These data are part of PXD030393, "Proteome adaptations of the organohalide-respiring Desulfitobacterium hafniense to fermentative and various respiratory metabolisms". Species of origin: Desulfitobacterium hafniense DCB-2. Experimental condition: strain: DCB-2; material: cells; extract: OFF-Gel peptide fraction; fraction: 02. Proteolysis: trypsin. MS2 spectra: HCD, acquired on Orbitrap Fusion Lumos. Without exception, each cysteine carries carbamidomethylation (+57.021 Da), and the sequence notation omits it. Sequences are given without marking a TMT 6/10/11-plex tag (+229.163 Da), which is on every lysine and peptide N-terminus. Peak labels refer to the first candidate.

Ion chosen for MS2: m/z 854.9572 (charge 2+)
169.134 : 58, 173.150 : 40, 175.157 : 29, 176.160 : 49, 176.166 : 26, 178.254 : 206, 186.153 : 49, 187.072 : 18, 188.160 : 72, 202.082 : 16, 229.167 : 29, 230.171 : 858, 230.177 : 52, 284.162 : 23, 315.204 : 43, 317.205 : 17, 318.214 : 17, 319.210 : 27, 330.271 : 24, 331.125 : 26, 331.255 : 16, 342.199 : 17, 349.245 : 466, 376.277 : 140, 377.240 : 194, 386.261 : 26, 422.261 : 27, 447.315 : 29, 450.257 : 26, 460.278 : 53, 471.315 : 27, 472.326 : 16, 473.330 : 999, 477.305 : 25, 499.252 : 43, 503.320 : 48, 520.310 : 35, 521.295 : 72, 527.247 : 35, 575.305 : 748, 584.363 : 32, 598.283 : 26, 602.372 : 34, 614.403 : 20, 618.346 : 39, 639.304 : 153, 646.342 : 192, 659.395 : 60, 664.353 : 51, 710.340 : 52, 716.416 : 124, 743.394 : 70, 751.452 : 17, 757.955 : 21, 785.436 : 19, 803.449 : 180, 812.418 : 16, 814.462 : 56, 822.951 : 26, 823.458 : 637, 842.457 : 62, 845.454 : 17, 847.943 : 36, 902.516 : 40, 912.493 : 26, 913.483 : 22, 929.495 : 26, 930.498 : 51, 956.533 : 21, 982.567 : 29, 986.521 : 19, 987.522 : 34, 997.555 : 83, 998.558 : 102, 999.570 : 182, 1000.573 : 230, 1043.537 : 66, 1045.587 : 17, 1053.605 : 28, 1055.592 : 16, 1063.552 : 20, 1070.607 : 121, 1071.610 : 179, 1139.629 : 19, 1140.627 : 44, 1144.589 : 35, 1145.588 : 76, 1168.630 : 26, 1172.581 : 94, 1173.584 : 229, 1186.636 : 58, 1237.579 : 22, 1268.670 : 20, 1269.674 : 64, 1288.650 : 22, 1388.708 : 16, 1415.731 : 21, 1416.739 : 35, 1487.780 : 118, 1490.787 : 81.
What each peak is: y1 +K at 376.277, y2 +P at 473.330, y3 +E at 602.372, y4 +G at 659.395, y5 +G at 716.416, y6 +S at 803.449, y7 +V at 902.516, y8 +P at 999.570, y9 +A at 1070.607, b1 +F at 377.240, b3 +M[+15.9949]D at 639.304, b4 +A at 710.340, y3-18 at 584.363, y6-18 at 785.436, y11-64 at 1268.670, b2-64 at 460.278, b3-64 at 575.305, b4-64 at 646.342, b5-64 at 743.394, b7-64 at 929.495, b8-64 at 986.521, b9-64 at 1043.537, b10-64 at 1172.581, a1 at 349.245, p-64^2 at 822.951, int. SGG at 202.082, int. PVS at 284.162, int. SGGE at 331.125, int. PVSGGE at 527.247, whole tag at 230.171
Best match: FM[+15.9949]DAPVSGGEPK - 99%
Chemical formula: C70[13C]8H123N15[15N]2O23S
Mass error: +5.3 ppm
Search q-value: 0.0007
Protein match: 2-hydroxy-3-oxopropionate reductase (Dhaf_1173, B8G116)
Residues whose order the peaks leave open: M2-D3